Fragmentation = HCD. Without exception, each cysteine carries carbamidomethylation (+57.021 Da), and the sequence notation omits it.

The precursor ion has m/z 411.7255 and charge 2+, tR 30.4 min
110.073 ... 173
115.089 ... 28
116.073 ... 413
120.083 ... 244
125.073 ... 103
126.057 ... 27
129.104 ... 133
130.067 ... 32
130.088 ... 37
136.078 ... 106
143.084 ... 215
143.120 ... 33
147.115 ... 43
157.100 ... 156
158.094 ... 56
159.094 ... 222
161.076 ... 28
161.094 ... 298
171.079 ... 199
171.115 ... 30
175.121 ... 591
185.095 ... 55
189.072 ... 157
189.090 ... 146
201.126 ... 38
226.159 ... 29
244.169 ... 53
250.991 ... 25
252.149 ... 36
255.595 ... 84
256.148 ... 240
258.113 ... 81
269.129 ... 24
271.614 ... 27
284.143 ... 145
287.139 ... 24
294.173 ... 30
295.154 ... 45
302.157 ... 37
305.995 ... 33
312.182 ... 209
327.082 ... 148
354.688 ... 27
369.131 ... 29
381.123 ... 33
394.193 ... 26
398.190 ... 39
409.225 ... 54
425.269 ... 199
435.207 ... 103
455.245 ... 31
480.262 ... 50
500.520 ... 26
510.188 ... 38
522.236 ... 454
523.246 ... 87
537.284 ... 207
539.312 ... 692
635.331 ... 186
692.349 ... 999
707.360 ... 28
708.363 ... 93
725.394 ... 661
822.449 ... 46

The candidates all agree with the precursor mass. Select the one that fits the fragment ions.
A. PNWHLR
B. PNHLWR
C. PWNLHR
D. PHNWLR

The answer is C. In terms of matched b and y ions, the counts are 4 for A, 2 for B, 7 for C and 2 for D.

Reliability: almost certain, 98%
Peak labels:
y1 175.121
y2 312.182
y3 425.269
y4 539.312
y5 725.394
b2 284.143
b3 398.190
y1-17 158.094
y2-18 294.173
y2-17 295.154
y5-17 708.363
y5-17^2 354.688
a2 256.148
prec 822.449
H immonium 110.073
W immonium 159.094